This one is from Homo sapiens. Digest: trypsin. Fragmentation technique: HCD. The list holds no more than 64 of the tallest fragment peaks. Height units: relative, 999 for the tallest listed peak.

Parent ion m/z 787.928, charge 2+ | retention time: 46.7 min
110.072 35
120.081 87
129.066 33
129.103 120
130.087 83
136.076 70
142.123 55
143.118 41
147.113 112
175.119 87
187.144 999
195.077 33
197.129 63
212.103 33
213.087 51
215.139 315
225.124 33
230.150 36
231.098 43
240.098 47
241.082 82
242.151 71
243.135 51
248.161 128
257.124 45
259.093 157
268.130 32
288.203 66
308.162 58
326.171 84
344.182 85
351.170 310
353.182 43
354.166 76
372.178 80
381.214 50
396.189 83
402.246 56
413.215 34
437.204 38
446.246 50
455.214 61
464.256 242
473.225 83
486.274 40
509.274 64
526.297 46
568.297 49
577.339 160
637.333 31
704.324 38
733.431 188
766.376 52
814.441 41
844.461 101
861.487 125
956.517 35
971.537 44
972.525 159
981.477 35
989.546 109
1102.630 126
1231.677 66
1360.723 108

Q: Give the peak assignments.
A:
y1 +K: 147.113
y7: 861.487
y8 +Q: 989.546
y9 +L: 1102.630
y10 +E: 1231.677
y11 +E: 1360.723
b2 +TI: 215.139
b3 +E: 344.182
b4 +E: 473.225
y1-H2O: 129.103
y1-NH3: 130.087
y7-NH3: 844.461
y8-NH3: 972.525
b2-H2O: 197.129
b3-H2O: 326.171
b4-H2O: 455.214
b5-H2O: 568.297
a2: 187.144
int. IE-H2O: 225.124
int. EE-CO: 231.098
int. EE-H2O: 241.082
int. LQ: 242.151
int. IE: 243.135
int. EE: 259.093
int. IEE-H2O: 354.166
int. IEE: 372.178

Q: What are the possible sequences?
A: TIEELQQ(deam)KILC(cam)AK
Estimated probability: 99%

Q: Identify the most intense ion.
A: m/z 187.144 corresponds to a2, i.e. the first 2 residues (TI), charge 1+, minus CO.

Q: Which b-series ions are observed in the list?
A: b2, b3 and b4.